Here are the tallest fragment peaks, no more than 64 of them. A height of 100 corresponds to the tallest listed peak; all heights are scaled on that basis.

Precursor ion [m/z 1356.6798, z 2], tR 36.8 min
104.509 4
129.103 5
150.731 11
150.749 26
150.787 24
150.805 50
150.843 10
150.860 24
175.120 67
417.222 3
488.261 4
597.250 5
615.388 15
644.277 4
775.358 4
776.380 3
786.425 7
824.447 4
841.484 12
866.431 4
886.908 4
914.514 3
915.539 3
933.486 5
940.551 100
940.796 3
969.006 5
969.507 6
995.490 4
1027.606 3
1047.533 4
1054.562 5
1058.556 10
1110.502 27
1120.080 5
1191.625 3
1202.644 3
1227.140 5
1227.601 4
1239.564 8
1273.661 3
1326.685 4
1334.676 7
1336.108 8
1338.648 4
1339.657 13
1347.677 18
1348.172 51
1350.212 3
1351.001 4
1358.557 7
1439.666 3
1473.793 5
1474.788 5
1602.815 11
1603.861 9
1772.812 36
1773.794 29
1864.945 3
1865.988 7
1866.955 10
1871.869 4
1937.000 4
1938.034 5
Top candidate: MQAHELREDETVAFDVPELLVDR [firm, 99%]
Modified residues: none
Molecular formula: C117H186N32O40S
Calculated mass: 2711.3225 Da
Explained intensity: 54%
Bonds covered: 13 of 22
Observed mass: 2711.345 Da
Ion assignments:
175.120: y1
597.250: b5
615.388: y5
824.447: y7-NH3
841.484: y7
866.431: b7
886.908: b15++
940.551: y8
995.490: b8
1058.556: y18++
1110.502: b9
1191.625: y20++
1202.644: y10
1227.140: y21++
1239.564: b10
1273.661: y11
1347.677: precursor-H2O++
1348.172: precursor-NH3++
1439.666: b12
1473.793: y13
1474.788: y13 isotope
1602.815: y14
1772.812: b15
1871.869: b16

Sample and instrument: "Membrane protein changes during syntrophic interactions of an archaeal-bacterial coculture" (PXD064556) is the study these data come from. Organisms in this study: Nitratidesulfovibrio vulgaris str. Hildenborough and Methanococcus maripaludis S2. Experimental condition: material: whole cells; medium: CCMA medium, anaerobic, 37 °C; time: stationary phase. Enzyme: trypsin. MS instrument: Orbitrap Exploris 480 | fragmentation: HCD.